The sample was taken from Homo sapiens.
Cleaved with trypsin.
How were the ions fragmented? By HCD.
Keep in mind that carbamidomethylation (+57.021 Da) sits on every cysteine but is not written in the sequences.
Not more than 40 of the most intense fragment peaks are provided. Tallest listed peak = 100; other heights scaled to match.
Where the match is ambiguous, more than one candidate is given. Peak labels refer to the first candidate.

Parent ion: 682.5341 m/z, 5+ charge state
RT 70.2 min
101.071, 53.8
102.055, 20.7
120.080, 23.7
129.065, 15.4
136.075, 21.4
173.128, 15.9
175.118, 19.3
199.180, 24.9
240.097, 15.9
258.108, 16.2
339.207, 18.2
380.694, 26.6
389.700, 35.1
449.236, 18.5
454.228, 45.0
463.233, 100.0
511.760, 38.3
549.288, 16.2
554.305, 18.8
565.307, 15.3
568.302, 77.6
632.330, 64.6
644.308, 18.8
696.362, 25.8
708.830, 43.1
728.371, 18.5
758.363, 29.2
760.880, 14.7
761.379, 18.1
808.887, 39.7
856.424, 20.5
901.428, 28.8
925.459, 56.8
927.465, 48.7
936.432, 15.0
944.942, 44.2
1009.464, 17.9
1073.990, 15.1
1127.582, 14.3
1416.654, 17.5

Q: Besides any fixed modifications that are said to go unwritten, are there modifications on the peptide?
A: No.

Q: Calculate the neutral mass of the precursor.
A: Taking the proton mass 1.00728 off the m/z and then multiplying by 5 gives 3407.634 Da.

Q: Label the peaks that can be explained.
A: imm(Q) at 101.071, imm(E) at 102.055, imm(F) at 120.080, imm(Y) at 136.075, y(1) at 175.118, int QE-H2O at 240.097, int QE at 258.108, b(7)-H2O++ at 380.694, b(7)++ at 389.700, b(8)-H2O++ at 454.228, b(8)++ at 463.233, b(9)++ at 511.760, b(5) at 549.288, y(4) at 565.307, b(10)++ at 568.302, b(11)++ at 632.330, y(10)++ at 644.308, b(12)++ at 696.362, y(11)++ at 708.830, y(5) at 728.371, y(12)++ at 758.363, b(13)++ at 760.880, b(13)++ isotope at 761.379, y(13)++ at 808.887, y(6) at 856.424, y(15)++ at 901.428, b(8) at 925.459, y(7) at 927.465, y(16)-NH3++ at 936.432, y(16)++ at 944.942, y(17)++ at 1009.464, y(9) at 1127.582, y(11) at 1416.654

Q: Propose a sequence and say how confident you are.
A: RPASHQTFPLQQESGQTVECTVAQYFKDR [confident]

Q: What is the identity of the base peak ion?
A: The peak at m/z 463.233 is b(8)++: the first 8 residues (RPASHQTF), charge 2+.

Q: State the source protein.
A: Protein argonaute-2 (AGO2, Q9UKV8), residues 287 to 315.

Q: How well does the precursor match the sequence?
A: The theoretical value, m/z 682.5336, yields a relative error of +0.7 ppm.

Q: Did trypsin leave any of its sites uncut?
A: Missed after K27; count 1.